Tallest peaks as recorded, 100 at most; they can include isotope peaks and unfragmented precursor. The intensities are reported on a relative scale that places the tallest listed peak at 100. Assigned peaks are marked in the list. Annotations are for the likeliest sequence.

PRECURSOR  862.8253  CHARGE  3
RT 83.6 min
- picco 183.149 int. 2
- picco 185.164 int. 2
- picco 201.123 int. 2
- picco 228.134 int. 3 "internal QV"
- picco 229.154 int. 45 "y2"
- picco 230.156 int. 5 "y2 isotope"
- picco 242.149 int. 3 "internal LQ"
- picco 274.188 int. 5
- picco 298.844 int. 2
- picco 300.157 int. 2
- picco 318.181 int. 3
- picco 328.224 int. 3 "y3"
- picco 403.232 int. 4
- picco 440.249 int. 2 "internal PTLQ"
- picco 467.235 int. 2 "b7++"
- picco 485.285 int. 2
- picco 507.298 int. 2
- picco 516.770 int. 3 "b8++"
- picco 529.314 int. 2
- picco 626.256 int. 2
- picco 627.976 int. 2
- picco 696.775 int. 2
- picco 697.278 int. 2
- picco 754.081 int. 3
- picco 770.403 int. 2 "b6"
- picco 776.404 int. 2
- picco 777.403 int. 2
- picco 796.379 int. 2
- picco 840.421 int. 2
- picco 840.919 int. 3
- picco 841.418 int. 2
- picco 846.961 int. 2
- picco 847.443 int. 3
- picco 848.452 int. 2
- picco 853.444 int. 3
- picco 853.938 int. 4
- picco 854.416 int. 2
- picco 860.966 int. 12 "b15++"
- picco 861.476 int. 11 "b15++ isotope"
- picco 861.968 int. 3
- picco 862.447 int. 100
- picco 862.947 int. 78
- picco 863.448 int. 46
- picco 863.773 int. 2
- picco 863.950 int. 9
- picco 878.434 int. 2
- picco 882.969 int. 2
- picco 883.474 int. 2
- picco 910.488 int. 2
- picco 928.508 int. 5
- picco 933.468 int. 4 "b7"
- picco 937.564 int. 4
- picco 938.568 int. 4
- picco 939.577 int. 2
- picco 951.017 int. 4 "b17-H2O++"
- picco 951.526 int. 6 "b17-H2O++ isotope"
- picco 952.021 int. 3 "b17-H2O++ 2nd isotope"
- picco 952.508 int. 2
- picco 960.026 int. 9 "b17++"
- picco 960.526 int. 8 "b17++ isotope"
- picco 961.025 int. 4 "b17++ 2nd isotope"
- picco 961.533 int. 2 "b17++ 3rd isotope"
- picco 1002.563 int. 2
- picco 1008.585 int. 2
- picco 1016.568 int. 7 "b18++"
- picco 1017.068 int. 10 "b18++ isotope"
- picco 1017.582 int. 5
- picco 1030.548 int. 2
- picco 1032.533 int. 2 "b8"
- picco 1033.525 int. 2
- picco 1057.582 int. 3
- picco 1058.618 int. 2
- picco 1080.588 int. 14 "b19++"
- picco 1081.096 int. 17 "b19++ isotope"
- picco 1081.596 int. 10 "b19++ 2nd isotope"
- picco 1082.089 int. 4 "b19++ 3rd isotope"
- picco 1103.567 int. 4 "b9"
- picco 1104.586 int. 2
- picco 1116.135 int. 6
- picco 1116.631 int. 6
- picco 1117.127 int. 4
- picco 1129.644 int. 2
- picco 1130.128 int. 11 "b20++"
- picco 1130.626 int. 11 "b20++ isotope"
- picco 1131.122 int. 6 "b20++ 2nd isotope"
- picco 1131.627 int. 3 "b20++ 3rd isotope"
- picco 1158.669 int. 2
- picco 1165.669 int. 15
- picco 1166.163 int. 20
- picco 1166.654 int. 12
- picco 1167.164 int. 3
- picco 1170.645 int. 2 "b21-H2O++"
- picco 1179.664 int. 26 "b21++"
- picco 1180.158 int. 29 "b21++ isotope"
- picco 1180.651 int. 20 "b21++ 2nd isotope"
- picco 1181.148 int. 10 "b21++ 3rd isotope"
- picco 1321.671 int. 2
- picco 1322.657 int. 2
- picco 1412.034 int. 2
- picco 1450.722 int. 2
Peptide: LLREEEYVAPPRGPLPTLQVVPL, very likely
Theoretical neutral mass: 2585.4581 Da
Matched intensity: 43%
Bonds covered: 10 of 22
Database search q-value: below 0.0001
From protein: E3 ubiquitin ligase TRAF3IP2 (TRAF3IP2, O43734)
Taxon: Homo sapiens
Measured neutral mass: 2585.454 Da

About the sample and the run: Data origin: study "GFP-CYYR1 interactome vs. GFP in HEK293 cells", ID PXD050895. The sample was prepared from Homo sapiens. Protease: trypsin. Setup: Q Exactive HF-X, HCD.